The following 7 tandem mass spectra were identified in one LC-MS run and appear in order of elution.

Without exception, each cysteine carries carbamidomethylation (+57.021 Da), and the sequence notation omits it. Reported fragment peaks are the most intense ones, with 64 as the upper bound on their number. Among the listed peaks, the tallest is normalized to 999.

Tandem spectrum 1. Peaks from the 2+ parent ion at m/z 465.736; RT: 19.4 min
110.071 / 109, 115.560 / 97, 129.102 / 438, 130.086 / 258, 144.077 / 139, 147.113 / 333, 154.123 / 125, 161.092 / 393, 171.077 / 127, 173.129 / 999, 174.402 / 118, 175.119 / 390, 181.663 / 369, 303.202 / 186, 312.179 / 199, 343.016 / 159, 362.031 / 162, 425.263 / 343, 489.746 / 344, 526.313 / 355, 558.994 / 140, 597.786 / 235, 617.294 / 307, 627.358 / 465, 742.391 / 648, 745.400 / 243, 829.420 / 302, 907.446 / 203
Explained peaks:
y1 +R: 175.119
y2 +H: 312.179
y3 +L: 425.263
y4 +T: 526.313
y5 +T: 627.358
y6 +D: 742.391
y7 +S: 829.420
b2-H2O: 171.077
a2: 161.092
Imm-H: 110.071
Sequence: TSDTTLHR
ID confidence: 99%
Share of listed intensity explained: 41%
From protein: Putative aminoglycoside phosphotransferase (Rv3168, P9WI99)
Residues: 194-201
Species: Mycobacterium tuberculosis
Precursor neutral mass: 929.457 Da
Order taken from the database: none

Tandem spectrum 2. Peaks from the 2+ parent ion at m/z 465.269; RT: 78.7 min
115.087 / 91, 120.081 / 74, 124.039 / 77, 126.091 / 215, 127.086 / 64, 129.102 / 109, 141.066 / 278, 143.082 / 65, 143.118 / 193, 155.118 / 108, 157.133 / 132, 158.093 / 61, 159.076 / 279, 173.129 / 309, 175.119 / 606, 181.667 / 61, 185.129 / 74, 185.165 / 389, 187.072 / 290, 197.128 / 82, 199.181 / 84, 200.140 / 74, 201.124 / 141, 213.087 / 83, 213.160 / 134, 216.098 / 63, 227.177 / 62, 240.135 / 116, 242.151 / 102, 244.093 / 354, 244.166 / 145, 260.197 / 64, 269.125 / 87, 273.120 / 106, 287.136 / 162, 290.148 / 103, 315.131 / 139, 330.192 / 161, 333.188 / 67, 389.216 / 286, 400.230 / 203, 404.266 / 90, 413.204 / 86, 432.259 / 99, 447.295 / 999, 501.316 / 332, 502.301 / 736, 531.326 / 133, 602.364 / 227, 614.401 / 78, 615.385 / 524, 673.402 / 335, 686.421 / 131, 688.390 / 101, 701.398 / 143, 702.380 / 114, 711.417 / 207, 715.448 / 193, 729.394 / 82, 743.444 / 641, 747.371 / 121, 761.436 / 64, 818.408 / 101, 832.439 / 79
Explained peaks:
y2 +LK: 260.197
y6: 688.390
b2 +AA: 143.082
b3 +V: 242.151
y1-H2O: 129.102
a2: 115.087
Sequence: AAVEGEILK
ID confidence: 85%
Not ruled out: none of these, 15%
Share of listed intensity explained: 4%
From protein: Probable restriction system protein Mrr (mrr, I6Y9K2)
Residues: 150-158
Species: Mycobacterium tuberculosis
Precursor neutral mass: 928.523 Da
Order taken from the database: E4-I7, L8-K9
Probably mixed in: GEGAILVDR (2+), giving y1 175.119, b2 187.072, b3 244.093, y2 290.148, b4 315.131, y3 389.216, y4 502.301, y5 615.385, y6 686.421, y7 743.444

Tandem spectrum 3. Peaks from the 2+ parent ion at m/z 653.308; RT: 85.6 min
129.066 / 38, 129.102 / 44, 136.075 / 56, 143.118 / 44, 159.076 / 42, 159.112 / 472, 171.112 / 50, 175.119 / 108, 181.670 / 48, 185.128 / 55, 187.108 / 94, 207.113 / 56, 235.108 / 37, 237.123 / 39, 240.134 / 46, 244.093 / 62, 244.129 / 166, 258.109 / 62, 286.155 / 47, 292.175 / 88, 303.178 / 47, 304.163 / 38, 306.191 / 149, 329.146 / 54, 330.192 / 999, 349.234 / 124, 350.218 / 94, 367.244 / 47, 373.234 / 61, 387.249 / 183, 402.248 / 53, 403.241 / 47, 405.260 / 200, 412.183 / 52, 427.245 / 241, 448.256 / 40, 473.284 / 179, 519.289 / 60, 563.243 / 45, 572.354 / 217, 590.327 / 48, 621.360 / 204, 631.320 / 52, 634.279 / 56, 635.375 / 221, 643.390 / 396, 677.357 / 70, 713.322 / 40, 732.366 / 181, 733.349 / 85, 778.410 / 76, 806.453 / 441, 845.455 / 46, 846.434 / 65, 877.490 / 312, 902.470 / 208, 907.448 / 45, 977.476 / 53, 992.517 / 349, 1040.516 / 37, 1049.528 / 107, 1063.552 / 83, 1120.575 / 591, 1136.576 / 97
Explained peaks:
y1 +R: 175.119
y2 +E: 304.163
y5 +GSD: 563.243
y6 +A: 634.279
y7 +V: 733.349
y8 +L: 846.434
y9 +M: 977.476
b3 +DAA: 258.109
b4 +A: 329.146
y2-H2O: 286.155
a2: 159.076
Sequence: DAAAMLVAGSDER
ID confidence: 90%
Share of listed intensity explained: 8%
From protein: Probable oxidoreductase (Rv1257c, Q11061)
Residues: 270-282
Species: Mycobacterium tuberculosis
Precursor neutral mass: 1304.601 Da
Order taken from the database: D1-A3, G9-D11
Probably mixed in: SVGADAYAVAVQR (2+), giving b2 187.108, b3 244.129, y2 303.178, y3 402.248, y4 473.284, y5 572.354, y6 643.390, y7 806.453, y8 877.490, y9 992.517, y10 1063.552, y11 1120.575

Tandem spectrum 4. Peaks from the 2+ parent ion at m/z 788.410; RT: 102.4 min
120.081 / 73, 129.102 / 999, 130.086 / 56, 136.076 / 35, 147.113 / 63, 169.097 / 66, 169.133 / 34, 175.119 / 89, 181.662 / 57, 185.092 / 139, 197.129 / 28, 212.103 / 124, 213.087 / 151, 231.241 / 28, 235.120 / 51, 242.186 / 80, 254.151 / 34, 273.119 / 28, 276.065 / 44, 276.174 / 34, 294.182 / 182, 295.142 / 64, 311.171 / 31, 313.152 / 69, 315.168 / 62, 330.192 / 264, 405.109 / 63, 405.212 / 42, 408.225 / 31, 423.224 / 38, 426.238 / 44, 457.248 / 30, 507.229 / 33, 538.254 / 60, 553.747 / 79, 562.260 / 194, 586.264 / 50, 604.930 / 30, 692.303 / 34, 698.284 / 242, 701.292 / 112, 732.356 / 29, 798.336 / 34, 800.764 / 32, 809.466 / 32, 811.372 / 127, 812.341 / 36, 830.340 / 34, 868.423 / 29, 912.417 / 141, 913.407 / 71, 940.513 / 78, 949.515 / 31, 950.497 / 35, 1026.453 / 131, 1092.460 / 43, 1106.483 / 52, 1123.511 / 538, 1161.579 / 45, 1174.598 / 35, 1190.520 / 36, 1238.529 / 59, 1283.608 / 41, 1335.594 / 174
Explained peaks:
y4: 315.168
b2 +VP: 197.129
b3 +P: 294.182
b7: 809.466
b8 +M: 940.513
b3-H2O: 276.174
a2: 169.133
Imm-Y: 136.076
Sequence: VPPRPYVMPHSPAAG
ID confidence: 90%
Share of listed intensity explained: 8%
From protein: PPE family protein PPE18 (PPE18, L7N675)
Residues: 377-391
Species: Mycobacterium tuberculosis
Precursor neutral mass: 1574.805 Da
Order taken from the database: V1-P2, R4-V7, P9-S11, P12-G15

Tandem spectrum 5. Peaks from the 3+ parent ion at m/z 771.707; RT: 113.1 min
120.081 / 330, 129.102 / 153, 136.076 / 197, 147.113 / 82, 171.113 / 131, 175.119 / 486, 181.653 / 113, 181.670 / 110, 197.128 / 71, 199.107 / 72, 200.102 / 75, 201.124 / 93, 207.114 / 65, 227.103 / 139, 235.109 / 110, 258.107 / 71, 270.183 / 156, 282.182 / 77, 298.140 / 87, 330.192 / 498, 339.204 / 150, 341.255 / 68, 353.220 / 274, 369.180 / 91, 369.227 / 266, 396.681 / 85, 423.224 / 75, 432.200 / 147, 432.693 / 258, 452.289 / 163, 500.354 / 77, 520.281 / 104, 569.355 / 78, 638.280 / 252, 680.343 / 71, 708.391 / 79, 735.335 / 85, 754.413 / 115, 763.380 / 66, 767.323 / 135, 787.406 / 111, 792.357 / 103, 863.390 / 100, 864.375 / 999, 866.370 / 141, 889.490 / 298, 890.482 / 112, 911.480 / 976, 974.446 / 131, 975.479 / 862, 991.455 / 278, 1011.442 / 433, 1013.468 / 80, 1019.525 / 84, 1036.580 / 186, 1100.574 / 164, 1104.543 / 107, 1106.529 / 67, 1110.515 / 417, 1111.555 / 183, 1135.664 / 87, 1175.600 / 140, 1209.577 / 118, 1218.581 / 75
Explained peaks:
y1 +R: 175.119
y5: 638.280
y6 +E: 767.323
y7 +P: 864.375
y7++: 432.693
y8 +F: 1011.442
y9 +V: 1110.515
y10 +V: 1209.577
b2 +YA: 235.109
b8: 735.335
b9 +G: 792.357
b10 +A: 863.390
b11 +Q: 991.455
b12 +L: 1104.543
a2: 207.114
internal AGA: 200.102
internal PEA: 298.140
Imm-F: 120.081
Imm-Y: 136.076
Sequence: YAGEAATAGAQLVVFPEATMCR
ID confidence: 99%
Share of listed intensity explained: 39%
From protein: Hydrolase Rv0480c (Rv0480c, P9WJ01)
Residues: 24-45
Species: Mycobacterium tuberculosis
Precursor neutral mass: 2312.099 Da
Order taken from the database: Y1-A2, G3-A8, A18-C21

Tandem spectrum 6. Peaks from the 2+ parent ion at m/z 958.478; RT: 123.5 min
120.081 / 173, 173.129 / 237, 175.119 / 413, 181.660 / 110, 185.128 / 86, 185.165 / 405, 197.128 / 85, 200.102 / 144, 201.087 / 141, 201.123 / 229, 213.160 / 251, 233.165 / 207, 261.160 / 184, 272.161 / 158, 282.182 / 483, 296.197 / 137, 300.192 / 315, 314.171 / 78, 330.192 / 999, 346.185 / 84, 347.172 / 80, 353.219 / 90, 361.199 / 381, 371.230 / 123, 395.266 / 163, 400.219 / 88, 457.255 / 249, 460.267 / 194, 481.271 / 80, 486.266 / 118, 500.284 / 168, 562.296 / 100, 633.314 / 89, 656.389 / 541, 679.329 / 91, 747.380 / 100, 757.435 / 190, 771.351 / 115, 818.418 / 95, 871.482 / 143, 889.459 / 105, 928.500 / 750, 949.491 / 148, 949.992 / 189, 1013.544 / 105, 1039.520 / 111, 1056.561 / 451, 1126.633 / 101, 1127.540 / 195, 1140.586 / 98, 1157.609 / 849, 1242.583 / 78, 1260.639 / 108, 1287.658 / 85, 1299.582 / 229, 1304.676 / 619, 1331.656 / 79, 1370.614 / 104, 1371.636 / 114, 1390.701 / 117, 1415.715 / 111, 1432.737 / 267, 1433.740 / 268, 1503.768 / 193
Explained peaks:
y4: 562.296
y6 +NA: 747.380
y7 +A: 818.418
y8 +A: 889.459
y11 +EEL: 1260.639
y12 +A: 1331.656
b2 +EA: 201.087
b3 +L: 314.171
Sequence: EALAAEAEELAANATQWK
ID confidence: 90%
Share of listed intensity explained: 6%
From protein: Conserved alanine and arginine rich protein (Rv2731, I6XF60)
Residues: 174-191
Species: Mycobacterium tuberculosis
Precursor neutral mass: 1914.941 Da
Order taken from the database: E1-A2, A4-E6, E8-L10, N13-A14, T15-K18
Probably mixed in: VISIAQFTQGNTPVVWR (2+), giving y1 175.119, b2 213.160, b3 300.192, y2 361.199, y3 460.267, y5 656.389, y6 757.435, y7 871.482, y8 928.500, y9 1056.561, y10 1157.609, y11 1304.676, y12 1432.737, y13 1503.768

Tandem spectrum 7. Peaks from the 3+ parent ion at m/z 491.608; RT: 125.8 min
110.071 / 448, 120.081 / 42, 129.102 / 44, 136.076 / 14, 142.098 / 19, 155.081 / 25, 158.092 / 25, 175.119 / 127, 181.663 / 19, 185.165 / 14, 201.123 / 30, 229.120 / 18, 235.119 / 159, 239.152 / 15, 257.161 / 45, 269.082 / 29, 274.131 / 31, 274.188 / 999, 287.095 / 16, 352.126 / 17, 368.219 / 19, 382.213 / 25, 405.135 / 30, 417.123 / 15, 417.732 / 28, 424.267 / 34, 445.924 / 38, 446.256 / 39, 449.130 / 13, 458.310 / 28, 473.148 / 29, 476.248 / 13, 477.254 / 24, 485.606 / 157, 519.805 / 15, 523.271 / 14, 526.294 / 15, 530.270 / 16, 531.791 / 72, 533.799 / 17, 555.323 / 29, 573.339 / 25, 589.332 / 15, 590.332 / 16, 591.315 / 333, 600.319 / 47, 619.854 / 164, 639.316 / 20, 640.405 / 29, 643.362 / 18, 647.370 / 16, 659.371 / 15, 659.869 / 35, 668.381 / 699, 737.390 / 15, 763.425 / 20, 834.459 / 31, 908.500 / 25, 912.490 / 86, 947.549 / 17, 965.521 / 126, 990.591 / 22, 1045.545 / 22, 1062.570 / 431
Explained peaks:
y1 +R: 175.119
y2 +V: 274.188
y5 +AID: 573.339
y9: 912.490
y12++ +GLR: 619.854
y13++ +P: 668.381
y13+++: 445.924
b2 +HP: 235.119
b12++: 600.319
y1-NH3: 158.092
y2-NH3: 257.161
y5-H2O: 555.323
y10-NH3++: 526.294
y13-H2O++: 659.371
y13-NH3++: 659.869
b3-H2O: 274.131
b10-H2O++: 477.254
b11-H2O++: 533.799
b12-H2O++: 591.315
prec-H2O+++: 485.606
internal PG: 155.081
internal ID-CO: 201.123
internal ID: 229.120
internal PGLR: 424.267
Imm-H: 110.071
y13+++ iso1: 446.256
Sequence: HPGLRPGGQAIDVR
ID confidence: 90%
Share of listed intensity explained: 73%
From protein: Uncharacterized protein Rv1260 (Rv1260, P9WM51)
Residues: 33-46
Species: Mycobacterium tuberculosis
Precursor neutral mass: 1471.802 Da
Order taken from the database: G3-R5, P6-Q9, A10-D12

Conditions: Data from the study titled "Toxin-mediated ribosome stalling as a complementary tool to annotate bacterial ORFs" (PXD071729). Organism(s): Mycobacterium tuberculosis H37Rv. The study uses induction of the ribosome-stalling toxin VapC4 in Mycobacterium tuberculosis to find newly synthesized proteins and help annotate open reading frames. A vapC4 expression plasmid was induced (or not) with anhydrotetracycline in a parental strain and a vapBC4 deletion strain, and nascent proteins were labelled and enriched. Digestion: trypsin. The mass spectrometer was Orbitrap Eclipse.